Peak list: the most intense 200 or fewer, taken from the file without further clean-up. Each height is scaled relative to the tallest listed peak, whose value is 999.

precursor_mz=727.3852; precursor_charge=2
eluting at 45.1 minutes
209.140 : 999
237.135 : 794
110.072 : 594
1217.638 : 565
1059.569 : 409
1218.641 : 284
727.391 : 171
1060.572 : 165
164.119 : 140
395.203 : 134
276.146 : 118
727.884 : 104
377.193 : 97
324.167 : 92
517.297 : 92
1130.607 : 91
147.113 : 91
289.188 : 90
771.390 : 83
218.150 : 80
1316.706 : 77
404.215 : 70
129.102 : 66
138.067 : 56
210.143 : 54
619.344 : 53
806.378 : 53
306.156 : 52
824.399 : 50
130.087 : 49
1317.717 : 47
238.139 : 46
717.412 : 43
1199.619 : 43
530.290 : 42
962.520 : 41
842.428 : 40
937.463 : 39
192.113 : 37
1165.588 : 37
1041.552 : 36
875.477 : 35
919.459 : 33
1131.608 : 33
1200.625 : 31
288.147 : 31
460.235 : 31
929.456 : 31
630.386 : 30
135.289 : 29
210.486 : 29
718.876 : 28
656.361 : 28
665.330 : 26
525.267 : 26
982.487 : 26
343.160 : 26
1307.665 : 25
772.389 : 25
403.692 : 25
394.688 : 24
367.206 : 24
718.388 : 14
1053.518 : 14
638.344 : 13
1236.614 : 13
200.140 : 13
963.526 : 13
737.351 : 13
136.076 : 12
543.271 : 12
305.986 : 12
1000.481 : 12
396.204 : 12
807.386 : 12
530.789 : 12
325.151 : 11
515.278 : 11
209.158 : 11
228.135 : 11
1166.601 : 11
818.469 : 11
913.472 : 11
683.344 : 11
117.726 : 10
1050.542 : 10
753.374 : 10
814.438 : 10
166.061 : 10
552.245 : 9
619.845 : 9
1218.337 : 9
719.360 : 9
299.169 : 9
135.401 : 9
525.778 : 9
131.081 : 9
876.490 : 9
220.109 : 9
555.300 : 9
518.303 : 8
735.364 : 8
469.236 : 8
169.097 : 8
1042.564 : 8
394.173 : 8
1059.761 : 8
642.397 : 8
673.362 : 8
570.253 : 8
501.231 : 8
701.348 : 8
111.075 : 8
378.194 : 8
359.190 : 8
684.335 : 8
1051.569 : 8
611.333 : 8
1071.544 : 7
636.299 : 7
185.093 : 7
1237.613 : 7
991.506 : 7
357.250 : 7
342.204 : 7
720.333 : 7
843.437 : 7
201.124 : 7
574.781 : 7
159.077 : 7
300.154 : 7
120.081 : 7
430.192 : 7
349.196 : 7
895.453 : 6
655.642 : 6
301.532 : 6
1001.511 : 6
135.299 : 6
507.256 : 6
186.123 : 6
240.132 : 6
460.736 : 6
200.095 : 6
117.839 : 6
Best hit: HVSAPSGTSILDAAK (0.99)
Mods: none
Molecular formula: C62H104N18O22
Monoisotopic mass: 1452.7573 Da
Error: -1.0 ppm
Protein match: Iron-only hydrogenase, catalytic subunit HymC-like (CD630_34070, Q180Q5)
Residues: 12-26
Protein's organism: Clostridioides difficile
Peak assignments:
- y1, 147.11
- y2, 218.15
- y3, 289.19
- y4, 404.22
- y5, 517.30
- y6, 630.39
- y7, 717.41
- y8, 818.47
- y9, 875.48
- y10, 962.52
- y11, 1059.57
- y11^2, 530.29
- y12, 1130.61
- y13, 1217.64
- y14, 1316.71
- b2, 237.14
- b3, 324.17
- b4, 395.20
- b7, 636.30
- b8, 737.35
- b9, 824.40
- b10, 937.46
- b10^2, 469.24
- b11, 1050.54
- b11^2, 525.78
- b12, 1165.59
- b13, 1236.61
- b14, 1307.67
- y1-H2O, 129.10
- y1-NH3, 130.09
- y2-H2O, 200.14
- y2-NH3, 201.12
- y11-H2O, 1041.55
- y13-H2O, 1199.62
- b3-H2O, 306.16
- b4-H2O, 377.19
- b8-H2O, 719.36
- b9-H2O, 806.38
- b9-H2O^2, 403.69
- b10-H2O, 919.46
- b10-H2O^2, 460.24
- a2, 209.14
- parent-H2O^2, 718.39
- parent-NH3^2, 718.88
- parent^2, 727.39
- internal-SA-CO, 131.08
- internal-SA, 159.08
- internal-AP, 169.10
- internal-PS, 185.09
- internal-LDA, 300.15
- internal-ILD, 342.20
- internal-SAPS, 343.16
- internal-GTSI, 359.19
- internal-PSGTS, 430.19
- imm. H, 110.07
- imm. H iso1, 111.08
- a2 iso1, 210.14
- b2 iso1, 238.14
- b4-H2O iso1, 378.19
- b4 iso1, 396.20
- b10-H2O^2 iso1, 460.74
- y5 iso1, 518.30
- y11^2 iso1, 530.79
- b9-H2O iso1, 807.39
- y10 iso1, 963.53
- y11-H2O iso1, 1042.56
- y11 iso1, 1060.57
- y12 iso1, 1131.61
- b12 iso1, 1166.60
- y13-H2O iso1, 1200.63
- y13 iso1, 1218.64
- b13 iso1, 1237.61
- y14 iso1, 1317.72

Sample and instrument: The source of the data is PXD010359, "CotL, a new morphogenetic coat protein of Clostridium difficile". Taxonomy: Clostridioides difficile 630. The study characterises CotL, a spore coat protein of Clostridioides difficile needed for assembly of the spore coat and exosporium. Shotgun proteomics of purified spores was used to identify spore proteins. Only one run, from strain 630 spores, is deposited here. Recorded for this sample: strain: 630; material: spores; extract: total spore proteins, urea 8 M. The proteins were cleaved with trypsin. Fragment spectra were generated by HCD and measured on Q Exactive HF.